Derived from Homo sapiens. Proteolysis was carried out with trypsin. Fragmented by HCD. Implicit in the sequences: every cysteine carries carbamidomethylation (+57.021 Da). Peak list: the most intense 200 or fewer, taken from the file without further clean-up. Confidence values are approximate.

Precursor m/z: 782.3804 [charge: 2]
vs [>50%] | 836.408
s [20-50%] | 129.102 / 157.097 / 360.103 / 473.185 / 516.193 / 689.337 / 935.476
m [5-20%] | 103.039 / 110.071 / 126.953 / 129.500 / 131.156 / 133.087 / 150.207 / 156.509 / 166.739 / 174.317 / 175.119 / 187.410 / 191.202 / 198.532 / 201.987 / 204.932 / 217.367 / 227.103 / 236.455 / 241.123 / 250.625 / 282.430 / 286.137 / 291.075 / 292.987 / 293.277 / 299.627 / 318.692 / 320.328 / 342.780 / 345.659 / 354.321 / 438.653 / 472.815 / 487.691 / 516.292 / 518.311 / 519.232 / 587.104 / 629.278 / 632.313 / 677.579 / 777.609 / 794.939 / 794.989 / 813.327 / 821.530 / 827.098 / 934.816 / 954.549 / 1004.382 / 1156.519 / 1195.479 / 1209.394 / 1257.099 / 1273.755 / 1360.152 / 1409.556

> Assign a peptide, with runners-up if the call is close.
[+43.0058]-IEDDLVFGICSPR [0.99]

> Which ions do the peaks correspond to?
175.12: y1; 519.23: y4; 632.31: y5; 689.34: y6; 836.41: y7; 935.48: y8; 157.10: b1; 286.14: b2; 516.19: b4; 629.28: b5; 129.10: a1; 360.10: int(EDD); 473.19: int(EDDL)

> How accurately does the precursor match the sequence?
The mass error is +4.1 ppm, as the calculated m/z is 782.3772.

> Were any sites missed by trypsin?
None present.

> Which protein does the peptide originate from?
Collagen alpha-6(VI) chain (COL6A6, A6NMZ7), residues 787 to 799.

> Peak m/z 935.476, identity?
The peak at m/z 935.476 is the ion y8, which here means the last 8 residues (VFGICSPR), charge 1+.